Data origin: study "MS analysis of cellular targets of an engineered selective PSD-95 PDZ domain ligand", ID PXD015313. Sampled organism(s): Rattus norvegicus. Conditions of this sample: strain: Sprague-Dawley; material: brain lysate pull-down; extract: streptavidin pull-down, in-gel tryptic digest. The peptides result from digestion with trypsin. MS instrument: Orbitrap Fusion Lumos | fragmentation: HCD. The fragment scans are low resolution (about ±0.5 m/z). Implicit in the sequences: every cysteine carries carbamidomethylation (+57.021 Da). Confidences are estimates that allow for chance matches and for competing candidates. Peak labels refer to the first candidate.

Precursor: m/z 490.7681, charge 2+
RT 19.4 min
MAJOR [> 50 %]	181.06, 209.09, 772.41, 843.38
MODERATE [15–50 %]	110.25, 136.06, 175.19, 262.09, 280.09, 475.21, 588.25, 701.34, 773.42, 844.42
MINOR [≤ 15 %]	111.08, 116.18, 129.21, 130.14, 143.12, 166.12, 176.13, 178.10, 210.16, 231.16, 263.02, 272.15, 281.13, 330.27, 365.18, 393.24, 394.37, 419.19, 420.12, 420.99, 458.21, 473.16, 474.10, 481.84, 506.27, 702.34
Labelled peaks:
| m/z | ion |
|---|---|
| 175.19 | y1 +R |
| 475.21 | y5 |
| 588.25 | y6 +L |
| 701.34 | y7 +L |
| 772.41 | y8 +A |
| 843.38 | y9 +A |
| 209.09 | b2 +HA |
| 280.09 | b3 +A |
| 393.24 | b4 +L |
| 506.27 | b5 +L |
| 458.21 | y5-17 |
| 262.09 | b3-18 |
| 181.06 | a2 |
| 365.18 | a4 |
| 481.84 | prec-18^2 |
| 702.34 | y7 isotope |
| 773.42 | y8 isotope |
| 844.42 | y9 isotope |
Best match: HAALLGGGQ[Deamidated]R (fairly high)
Modifications: deamidation on Q9 | Precursor error: +1.8 ppm | Share of listed intensity explained: 72% | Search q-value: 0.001 | Protein: Propionyl-CoA carboxylase beta chain, mitochondrial (Pccb, P07633) | Protein positions: 46-55 | Stretches of unproven order: G6-Q9